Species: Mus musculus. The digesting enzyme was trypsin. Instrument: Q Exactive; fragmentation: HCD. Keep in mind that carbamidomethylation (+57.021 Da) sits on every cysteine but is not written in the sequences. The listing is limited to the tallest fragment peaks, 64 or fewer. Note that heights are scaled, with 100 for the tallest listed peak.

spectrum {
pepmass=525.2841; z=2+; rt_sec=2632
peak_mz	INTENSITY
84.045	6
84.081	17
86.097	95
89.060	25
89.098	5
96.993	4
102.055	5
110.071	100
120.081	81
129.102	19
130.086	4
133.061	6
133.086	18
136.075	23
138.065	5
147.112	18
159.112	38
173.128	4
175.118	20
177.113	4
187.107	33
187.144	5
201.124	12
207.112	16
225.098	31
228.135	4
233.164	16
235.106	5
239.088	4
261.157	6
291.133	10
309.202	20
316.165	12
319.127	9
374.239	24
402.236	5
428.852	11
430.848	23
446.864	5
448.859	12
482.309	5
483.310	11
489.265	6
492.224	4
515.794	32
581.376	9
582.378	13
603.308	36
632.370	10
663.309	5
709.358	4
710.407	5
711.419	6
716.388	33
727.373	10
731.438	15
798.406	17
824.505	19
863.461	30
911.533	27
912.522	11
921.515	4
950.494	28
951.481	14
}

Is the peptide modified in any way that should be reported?
None.

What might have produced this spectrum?
VSFLNDGGLK
Reliability: 99%

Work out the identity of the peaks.
84.081 [immonium K-NH3]; 86.097 [immonium L/I]; 120.081 [immonium F]; 129.102 [y1-H2O]; 130.086 [y1-NH3]; 147.112 [y1]; 159.112 [a2]; 187.107 [b2]; 228.135 [internal GGL]; 316.165 [b3-H2O]; 374.239 [y4]; 489.265 [y5]; 603.308 [y6]; 716.388 [y7]; 863.461 [y8]; 950.494 [y9]

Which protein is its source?
Contactin-3 (Cntn3, Q07409), residues 456 to 465.